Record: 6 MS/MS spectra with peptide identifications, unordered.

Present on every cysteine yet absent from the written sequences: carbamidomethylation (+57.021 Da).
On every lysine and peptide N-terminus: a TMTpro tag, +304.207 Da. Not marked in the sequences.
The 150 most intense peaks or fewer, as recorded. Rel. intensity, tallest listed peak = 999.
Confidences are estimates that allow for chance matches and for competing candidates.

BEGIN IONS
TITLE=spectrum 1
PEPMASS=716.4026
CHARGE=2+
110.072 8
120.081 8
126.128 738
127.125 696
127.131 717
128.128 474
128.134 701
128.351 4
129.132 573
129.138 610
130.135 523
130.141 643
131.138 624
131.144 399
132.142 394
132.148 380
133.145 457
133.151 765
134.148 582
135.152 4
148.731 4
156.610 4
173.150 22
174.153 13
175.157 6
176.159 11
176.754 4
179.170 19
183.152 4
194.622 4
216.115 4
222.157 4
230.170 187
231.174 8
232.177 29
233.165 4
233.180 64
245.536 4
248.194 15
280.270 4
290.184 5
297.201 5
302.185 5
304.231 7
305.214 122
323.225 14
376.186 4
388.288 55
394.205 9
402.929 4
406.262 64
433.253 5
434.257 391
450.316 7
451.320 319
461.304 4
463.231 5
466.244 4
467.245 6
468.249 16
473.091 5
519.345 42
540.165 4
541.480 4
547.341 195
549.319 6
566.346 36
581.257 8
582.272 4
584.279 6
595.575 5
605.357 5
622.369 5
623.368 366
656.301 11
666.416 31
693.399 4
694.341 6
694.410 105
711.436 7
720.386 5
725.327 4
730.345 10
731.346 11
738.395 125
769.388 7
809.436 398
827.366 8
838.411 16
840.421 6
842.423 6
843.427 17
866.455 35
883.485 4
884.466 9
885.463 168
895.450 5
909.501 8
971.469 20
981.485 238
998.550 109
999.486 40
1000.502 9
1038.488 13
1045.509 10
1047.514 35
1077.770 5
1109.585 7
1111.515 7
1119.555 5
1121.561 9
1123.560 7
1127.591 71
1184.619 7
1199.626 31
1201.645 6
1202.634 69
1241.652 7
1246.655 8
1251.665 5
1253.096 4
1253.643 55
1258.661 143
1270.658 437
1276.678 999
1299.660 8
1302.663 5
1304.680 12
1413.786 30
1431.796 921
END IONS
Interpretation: EIFDGDK (confidence 99%)
PTMs: only the fixed ones
Formula: C52[13C]14H104N10[15N]4O20
Explained intensity: 82%
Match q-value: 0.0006
Protein's organism: Python bivittatus
Observed mass: 1430.791 Da
Explained peaks: 120.081 immonium F, 126.128 tag reporter, 127.125 tag reporter, 127.131 tag reporter, 128.128 tag reporter, 128.134 tag reporter, 129.132 tag reporter, 129.138 tag reporter, 130.135 tag reporter, 130.141 tag reporter, 131.138 tag reporter, 131.144 tag reporter, 132.142 tag reporter, 132.148 tag reporter, 133.145 tag reporter, 133.151 tag reporter, 134.148 tag reporter, 135.152 tag reporter, 305.214 intact tag, 376.186 int. IFD, 406.262 a(1), 434.257 b(1), 451.320 y(1), 519.345 a(2), 547.341 b(2), 549.319 y(2)-17, 566.346 y(2), 605.357 y(3)-18, 623.368 y(3), 666.416 a(3), 694.410 b(3), 720.386 y(4)-18, 738.395 y(4), 809.436 b(4), 866.455 b(5), 885.463 y(5), 981.485 b(6), 998.550 y(6), 1431.796 prec

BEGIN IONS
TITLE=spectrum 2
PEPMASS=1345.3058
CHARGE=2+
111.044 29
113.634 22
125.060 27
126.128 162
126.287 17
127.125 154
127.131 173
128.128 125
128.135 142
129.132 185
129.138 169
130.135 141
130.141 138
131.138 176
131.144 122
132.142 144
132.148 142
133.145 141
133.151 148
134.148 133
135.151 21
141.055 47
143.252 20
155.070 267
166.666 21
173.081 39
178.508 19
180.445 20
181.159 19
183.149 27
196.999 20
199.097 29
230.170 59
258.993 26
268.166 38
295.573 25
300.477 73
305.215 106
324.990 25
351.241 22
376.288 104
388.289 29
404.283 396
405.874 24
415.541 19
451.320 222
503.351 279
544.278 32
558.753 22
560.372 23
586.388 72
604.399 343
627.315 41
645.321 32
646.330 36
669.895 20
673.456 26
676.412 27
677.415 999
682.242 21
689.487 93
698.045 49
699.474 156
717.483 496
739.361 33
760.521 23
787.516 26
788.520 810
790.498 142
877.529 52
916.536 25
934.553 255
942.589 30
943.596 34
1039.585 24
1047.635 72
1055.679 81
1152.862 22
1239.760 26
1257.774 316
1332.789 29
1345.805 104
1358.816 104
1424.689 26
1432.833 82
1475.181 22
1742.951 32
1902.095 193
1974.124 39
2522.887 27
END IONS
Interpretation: VVTIAPGLFETPLLGSLPEK (confidence 99%)
PTMs: only the fixed ones
Formula: C114[13C]14H211N23[15N]4O34
Explained intensity: 84%
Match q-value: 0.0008
Protein's organism: Python bivittatus
Observed mass: 2688.597 Da
Explained peaks: 126.128 tag reporter, 127.125 tag reporter, 127.131 tag reporter, 128.128 tag reporter, 128.135 tag reporter, 129.132 tag reporter, 129.138 tag reporter, 130.135 tag reporter, 130.141 tag reporter, 131.138 tag reporter, 131.144 tag reporter, 132.142 tag reporter, 132.148 tag reporter, 133.145 tag reporter, 133.151 tag reporter, 134.148 tag reporter, 135.151 tag reporter, 268.166 int. PGL, 305.215 intact tag, 376.288 a(1), 404.283 b(1), 451.320 y(1), 503.351 b(2), 544.278 int. PGLFE, 586.388 b(3)-18, 604.399 b(3), 645.321 int. PGLFET, 677.415 y(3), 689.487 a(4), 699.474 b(4)-18, 717.483 b(4), 760.521 a(5), 788.520 b(5), 790.498 y(4), 877.529 y(5), 916.536 y(6)-18, 934.553 y(6), 942.589 b(7), 943.596 b(7) isotope, 1047.635 y(7), 1055.679 b(8), 1239.760 y(9)-18, 1257.774 y(9), 1358.816 y(10), 1432.833 b(11), 1902.095 y(15)

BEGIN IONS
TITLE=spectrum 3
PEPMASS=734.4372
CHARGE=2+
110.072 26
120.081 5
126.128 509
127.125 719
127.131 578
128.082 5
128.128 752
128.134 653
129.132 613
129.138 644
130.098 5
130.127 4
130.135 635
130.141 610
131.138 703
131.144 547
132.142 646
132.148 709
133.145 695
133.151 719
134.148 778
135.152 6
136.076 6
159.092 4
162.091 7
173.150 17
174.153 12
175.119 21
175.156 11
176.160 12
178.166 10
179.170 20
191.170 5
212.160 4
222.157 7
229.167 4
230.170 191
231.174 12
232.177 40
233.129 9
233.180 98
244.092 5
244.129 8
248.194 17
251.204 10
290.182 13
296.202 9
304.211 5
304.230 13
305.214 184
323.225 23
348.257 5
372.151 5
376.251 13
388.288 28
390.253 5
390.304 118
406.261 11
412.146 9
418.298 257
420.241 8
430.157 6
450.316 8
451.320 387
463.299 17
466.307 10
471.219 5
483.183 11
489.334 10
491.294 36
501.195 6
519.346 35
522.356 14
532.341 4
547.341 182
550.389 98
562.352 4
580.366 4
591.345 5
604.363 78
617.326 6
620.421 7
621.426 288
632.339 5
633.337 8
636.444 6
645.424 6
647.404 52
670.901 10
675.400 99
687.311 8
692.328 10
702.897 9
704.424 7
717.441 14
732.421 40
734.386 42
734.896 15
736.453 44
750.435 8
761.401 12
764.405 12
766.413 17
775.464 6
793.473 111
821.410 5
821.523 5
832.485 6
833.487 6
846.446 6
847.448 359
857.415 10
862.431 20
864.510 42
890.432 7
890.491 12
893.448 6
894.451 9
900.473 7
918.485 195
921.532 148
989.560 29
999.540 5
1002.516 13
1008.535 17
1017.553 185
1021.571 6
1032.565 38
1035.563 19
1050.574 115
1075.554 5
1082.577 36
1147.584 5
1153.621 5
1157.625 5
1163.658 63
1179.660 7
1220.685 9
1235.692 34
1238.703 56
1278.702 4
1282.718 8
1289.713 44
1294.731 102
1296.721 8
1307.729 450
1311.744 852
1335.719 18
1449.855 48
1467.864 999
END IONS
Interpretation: LEGAGDAVK (confidence 99%)
PTMs: only the fixed ones
Formula: C52[13C]14H112N12[15N]4O20
Explained intensity: 83%
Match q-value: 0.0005
Protein's organism: Python bivittatus
Observed mass: 1466.860 Da
Explained peaks: 126.128 tag reporter, 127.125 tag reporter, 127.131 tag reporter, 128.128 tag reporter, 128.134 tag reporter, 129.132 tag reporter, 129.138 tag reporter, 130.127 tag reporter, 130.135 tag reporter, 130.141 tag reporter, 131.138 tag reporter, 131.144 tag reporter, 132.142 tag reporter, 132.148 tag reporter, 133.145 tag reporter, 133.151 tag reporter, 134.148 tag reporter, 135.152 tag reporter, 244.092 int. AGD, 305.214 intact tag, 390.304 a(1), 418.298 b(1), 451.320 y(1), 519.346 a(2), 547.341 b(2), 550.389 y(2), 604.363 b(3), 621.426 y(3), 647.404 a(4), 675.400 b(4), 704.424 a(5), 732.421 b(5), 736.453 y(4), 775.464 y(5)-18, 793.473 y(5), 847.448 b(6), 864.510 y(6), 890.491 a(7), 900.473 b(7)-18, 918.485 b(7), 921.532 y(7), 989.560 a(8), 999.540 b(8)-18, 1017.553 b(8), 1032.565 y(8)-18, 1050.574 y(8), 1467.864 prec

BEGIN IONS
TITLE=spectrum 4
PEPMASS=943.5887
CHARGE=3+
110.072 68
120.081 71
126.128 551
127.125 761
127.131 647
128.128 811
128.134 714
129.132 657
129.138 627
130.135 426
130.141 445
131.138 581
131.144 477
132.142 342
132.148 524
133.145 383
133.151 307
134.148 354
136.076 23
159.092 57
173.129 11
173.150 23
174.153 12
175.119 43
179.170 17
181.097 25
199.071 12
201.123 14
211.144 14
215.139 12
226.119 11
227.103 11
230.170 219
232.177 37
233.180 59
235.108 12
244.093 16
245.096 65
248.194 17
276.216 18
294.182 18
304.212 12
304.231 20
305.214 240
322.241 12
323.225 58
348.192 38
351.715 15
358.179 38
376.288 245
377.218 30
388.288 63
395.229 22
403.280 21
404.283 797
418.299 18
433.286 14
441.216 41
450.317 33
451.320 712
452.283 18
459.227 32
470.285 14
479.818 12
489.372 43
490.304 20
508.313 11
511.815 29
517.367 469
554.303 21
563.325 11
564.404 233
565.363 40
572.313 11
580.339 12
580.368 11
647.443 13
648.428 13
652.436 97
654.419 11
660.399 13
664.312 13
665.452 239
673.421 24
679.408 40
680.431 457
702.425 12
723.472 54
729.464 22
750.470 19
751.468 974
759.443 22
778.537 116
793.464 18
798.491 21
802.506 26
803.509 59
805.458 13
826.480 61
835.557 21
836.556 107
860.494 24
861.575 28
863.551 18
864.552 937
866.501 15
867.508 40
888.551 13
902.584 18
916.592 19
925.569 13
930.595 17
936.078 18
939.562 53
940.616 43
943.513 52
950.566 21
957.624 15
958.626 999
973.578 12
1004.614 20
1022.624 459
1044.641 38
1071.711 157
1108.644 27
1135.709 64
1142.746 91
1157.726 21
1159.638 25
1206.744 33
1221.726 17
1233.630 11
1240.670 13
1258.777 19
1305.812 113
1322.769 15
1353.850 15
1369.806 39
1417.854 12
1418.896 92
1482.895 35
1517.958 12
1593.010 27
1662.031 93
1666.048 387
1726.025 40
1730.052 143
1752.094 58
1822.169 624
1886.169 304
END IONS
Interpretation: FSFVDSRLLLLIAATVLLTK (confidence 85%); else anything else (confidence 15%)
PTMs: only the fixed ones
Formula: C122[13C]14H228N26[15N]4O33
Explained intensity: 51%
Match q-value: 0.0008
Protein's organism: Python bivittatus
Observed mass: 2827.744 Da
Explained peaks: 120.081 immonium F, 126.128 tag reporter, 127.125 tag reporter, 127.131 tag reporter, 128.128 tag reporter, 128.134 tag reporter, 129.132 tag reporter, 129.138 tag reporter, 130.135 tag reporter, 130.141 tag reporter, 131.138 tag reporter, 131.144 tag reporter, 132.142 tag reporter, 132.148 tag reporter, 133.145 tag reporter, 133.151 tag reporter, 134.148 tag reporter, 305.214 intact tag, 451.320 y(1), 452.283 b(1), 563.325 b(7)-18^2+, 572.313 b(7)^2+, 647.443 y(3)-18, 648.428 y(3)-17, 665.452 y(3), 778.537 y(4), 798.491 b(11)^2+, 1022.624 y(16)^2+, 1369.806 b(9), 1482.895 b(10)

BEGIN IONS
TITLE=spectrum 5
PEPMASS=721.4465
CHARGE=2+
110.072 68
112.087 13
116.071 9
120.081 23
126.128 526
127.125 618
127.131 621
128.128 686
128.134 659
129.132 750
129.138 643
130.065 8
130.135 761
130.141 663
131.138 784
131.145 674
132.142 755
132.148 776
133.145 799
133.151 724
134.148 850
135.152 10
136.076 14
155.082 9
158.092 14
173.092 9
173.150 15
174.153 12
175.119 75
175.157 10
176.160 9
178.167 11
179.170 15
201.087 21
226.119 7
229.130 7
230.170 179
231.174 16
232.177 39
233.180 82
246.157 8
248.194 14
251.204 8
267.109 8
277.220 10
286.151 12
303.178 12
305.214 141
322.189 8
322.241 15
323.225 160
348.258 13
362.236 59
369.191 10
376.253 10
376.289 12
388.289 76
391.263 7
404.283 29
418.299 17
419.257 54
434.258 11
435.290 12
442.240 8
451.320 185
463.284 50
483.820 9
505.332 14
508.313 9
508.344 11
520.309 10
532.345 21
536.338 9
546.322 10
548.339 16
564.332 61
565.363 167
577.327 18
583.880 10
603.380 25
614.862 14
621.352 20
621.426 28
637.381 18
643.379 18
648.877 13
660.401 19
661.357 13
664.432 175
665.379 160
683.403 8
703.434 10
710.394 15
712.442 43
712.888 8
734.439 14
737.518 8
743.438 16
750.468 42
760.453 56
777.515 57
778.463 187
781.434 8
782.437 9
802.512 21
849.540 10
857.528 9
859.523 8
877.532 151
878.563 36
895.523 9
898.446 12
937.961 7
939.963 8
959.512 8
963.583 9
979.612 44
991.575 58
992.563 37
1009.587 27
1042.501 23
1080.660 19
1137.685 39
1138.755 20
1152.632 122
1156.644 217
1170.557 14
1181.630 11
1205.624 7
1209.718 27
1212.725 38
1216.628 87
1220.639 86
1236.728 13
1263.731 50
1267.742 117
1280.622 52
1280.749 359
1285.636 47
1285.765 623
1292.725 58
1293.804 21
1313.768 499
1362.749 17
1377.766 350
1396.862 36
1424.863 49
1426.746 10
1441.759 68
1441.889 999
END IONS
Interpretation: GTTTIVNK (confidence 99%)
PTMs: only the fixed ones
Formula: C51[13C]14H114N12[15N]4O19
Explained intensity: 75%
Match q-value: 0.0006
Protein's organism: Python bivittatus
Observed mass: 1440.878 Da
Explained peaks: 126.128 tag reporter, 127.125 tag reporter, 127.131 tag reporter, 128.128 tag reporter, 128.134 tag reporter, 129.132 tag reporter, 129.138 tag reporter, 130.135 tag reporter, 130.141 tag reporter, 131.138 tag reporter, 131.145 tag reporter, 132.142 tag reporter, 132.148 tag reporter, 133.145 tag reporter, 133.151 tag reporter, 134.148 tag reporter, 135.152 tag reporter, 305.214 intact tag, 362.236 b(1), 435.290 a(2), 451.320 y(1), 463.284 b(2), 536.338 a(3), 546.322 b(3)-18, 548.339 y(2)-17, 564.332 b(3), 565.363 y(2), 637.381 a(4), 664.432 y(3), 665.379 b(4), 712.442 prec-18^2+, 750.468 a(5), 760.453 b(5)-18, 777.515 y(4), 778.463 b(5), 849.540 a(6), 859.523 b(6)-18, 877.532 b(6), 878.563 y(5), 963.583 a(7), 979.612 y(6), 991.575 b(7), 992.563 b(7) isotope, 1080.660 y(7), 1441.889 prec

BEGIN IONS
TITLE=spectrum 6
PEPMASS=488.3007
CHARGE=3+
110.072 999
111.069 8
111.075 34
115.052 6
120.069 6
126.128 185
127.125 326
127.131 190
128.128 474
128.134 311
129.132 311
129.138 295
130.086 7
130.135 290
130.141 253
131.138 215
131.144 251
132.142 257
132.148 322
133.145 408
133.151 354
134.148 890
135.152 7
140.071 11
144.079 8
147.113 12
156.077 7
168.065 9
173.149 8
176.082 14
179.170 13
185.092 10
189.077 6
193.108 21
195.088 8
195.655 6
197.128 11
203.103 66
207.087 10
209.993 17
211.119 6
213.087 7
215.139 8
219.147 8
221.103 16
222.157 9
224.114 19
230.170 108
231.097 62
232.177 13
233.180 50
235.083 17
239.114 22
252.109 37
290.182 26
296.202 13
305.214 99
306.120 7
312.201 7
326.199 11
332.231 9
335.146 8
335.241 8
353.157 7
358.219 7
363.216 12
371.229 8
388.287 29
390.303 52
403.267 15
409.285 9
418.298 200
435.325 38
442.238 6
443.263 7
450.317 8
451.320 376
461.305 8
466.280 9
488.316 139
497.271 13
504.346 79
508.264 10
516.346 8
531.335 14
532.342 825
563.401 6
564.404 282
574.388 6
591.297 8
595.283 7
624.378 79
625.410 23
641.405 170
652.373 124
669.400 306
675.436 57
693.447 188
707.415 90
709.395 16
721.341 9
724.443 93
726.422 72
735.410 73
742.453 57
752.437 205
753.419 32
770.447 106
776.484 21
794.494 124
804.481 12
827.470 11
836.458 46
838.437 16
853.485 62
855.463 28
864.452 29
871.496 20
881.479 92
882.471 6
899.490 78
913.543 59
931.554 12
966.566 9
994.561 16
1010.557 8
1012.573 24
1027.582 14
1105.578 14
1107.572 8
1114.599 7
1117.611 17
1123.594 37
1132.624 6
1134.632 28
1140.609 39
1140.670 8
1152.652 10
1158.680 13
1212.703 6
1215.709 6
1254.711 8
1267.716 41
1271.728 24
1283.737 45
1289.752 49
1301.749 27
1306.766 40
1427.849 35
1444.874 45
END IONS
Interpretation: LNHTELK (confidence 99%)
PTMs: only the fixed ones
Formula: C53[13C]14H113N13[15N]4O18
Explained intensity: 83%
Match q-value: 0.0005
Protein's organism: Python bivittatus
Observed mass: 1461.880 Da
Explained peaks: 110.072 immonium H, 111.075 immonium H isotope, 126.128 tag reporter, 127.125 tag reporter, 127.131 tag reporter, 128.128 tag reporter, 128.134 tag reporter, 129.132 tag reporter, 129.138 tag reporter, 130.135 tag reporter, 130.141 tag reporter, 131.138 tag reporter, 131.144 tag reporter, 132.142 tag reporter, 132.148 tag reporter, 133.145 tag reporter, 133.151 tag reporter, 134.148 tag reporter, 135.152 tag reporter, 203.103 int. TE-28, 211.119 int. HT-28, 213.087 int. TE-18, 221.103 int. HT-18, 224.114 int. NH-28, 231.097 int. TE, 239.114 int. HT, 252.109 int. NH, 305.214 intact tag, 326.199 b(3)-18^2+, 335.146 int. NHT-18, 353.157 int. NHT, 390.303 a(1), 418.298 b(1), 451.320 y(1), 466.280 y(5)^2+, 504.346 a(2), 532.342 b(2), 564.404 y(2), 641.405 a(3), 652.373 b(3)-17, 669.400 b(3), 675.436 y(3)-18, 693.447 y(3), 742.453 a(4), 752.437 b(4)-18, 753.419 b(4)-17, 770.447 b(4), 776.484 y(4)-18, 794.494 y(4), 871.496 a(5), 881.479 b(5)-18, 882.471 b(5)-17, 899.490 b(5), 913.543 y(5)-18, 931.554 y(5), 994.561 b(6)-18, 1012.573 b(6), 1027.582 y(6)-18

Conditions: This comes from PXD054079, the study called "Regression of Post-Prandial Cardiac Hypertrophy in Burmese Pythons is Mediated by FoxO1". Organism of origin: Python bivittatus. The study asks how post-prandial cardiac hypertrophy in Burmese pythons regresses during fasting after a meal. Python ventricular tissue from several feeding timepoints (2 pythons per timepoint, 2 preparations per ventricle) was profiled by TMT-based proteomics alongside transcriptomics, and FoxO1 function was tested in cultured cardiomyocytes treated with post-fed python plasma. The proteins had been digested by trypsin. Source instrument: Q Exactive HF-X. Processing: isotope clusters collapsed and converted to charge 1; other peaks left as measured.